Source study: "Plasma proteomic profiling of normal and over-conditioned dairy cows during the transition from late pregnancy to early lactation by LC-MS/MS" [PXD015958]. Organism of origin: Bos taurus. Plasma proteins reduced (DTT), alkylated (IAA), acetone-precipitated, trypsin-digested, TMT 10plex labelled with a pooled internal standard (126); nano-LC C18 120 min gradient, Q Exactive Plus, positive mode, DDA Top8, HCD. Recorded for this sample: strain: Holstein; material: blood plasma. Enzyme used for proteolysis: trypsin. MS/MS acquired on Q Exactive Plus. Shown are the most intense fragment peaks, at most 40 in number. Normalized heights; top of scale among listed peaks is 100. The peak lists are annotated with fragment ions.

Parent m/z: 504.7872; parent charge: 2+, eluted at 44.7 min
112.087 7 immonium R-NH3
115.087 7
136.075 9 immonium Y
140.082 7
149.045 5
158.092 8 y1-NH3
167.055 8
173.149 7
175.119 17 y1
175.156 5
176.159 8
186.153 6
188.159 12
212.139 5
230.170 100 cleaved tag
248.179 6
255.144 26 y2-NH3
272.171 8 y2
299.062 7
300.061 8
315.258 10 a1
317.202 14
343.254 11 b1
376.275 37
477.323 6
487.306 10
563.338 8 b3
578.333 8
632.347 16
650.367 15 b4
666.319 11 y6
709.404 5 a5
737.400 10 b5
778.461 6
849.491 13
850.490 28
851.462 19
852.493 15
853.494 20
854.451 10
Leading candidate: (+229.16)-LYGSSPR
Estimated probability: 98%
Modified residues: a TMT 6/10/11-plex tag on the N-terminus | Calculated mass: 1007.5603 Da | Precursor mass error: -0.4 ppm | Backbone bonds with an ion: 5 of 6 | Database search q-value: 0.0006